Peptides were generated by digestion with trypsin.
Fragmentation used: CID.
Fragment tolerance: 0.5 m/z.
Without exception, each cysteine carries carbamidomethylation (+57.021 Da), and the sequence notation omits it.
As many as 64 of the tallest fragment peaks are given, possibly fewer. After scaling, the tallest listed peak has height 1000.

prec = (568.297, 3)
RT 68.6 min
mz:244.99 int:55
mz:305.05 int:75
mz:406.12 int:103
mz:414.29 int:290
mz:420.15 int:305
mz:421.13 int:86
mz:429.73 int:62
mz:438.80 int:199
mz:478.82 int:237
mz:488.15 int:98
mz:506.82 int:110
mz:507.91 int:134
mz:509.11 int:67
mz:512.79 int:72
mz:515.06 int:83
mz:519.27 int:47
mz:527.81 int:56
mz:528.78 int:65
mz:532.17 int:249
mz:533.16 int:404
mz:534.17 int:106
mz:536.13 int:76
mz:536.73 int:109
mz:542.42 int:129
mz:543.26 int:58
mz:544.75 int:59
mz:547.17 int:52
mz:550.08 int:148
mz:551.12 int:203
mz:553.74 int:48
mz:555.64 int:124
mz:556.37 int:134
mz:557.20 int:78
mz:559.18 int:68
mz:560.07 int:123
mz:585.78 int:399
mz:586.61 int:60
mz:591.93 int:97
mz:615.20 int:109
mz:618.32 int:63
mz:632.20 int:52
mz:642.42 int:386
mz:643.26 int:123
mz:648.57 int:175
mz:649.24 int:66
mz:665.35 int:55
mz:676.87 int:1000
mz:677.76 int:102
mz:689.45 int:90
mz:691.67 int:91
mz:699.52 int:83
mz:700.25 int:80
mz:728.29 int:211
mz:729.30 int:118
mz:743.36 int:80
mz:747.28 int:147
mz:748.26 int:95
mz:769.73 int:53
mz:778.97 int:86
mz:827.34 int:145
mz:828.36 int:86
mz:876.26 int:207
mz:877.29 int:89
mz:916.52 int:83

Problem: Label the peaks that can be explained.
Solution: 305.05 y3 | 420.15 y4 | 533.16 y5 | 632.20 y6 | 747.28 y7 | 876.26 y8 | 438.80 y8 2+ | 488.15 y9 2+ | 544.75 y10 2+ | 615.20 b5 | 728.29 b6 | 827.34 b7 | 414.29 b7 2+ | 478.82 b8 2+ | 585.78 b10 2+ | 642.42 b11 2+ | 743.36 b13 2+ | 429.73 y8-H2O 2+ | 778.97 b14 2+ or y14-H2O 2+ | 421.13 y4 13C | 534.17 y5 13C | 729.30 b6 13C | 828.36 b7 13C | 877.29 y8 13C

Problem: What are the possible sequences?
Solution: KEDLELVEDVLDSAK (near certain)

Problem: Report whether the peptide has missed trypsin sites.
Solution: 1 left uncut: after K1.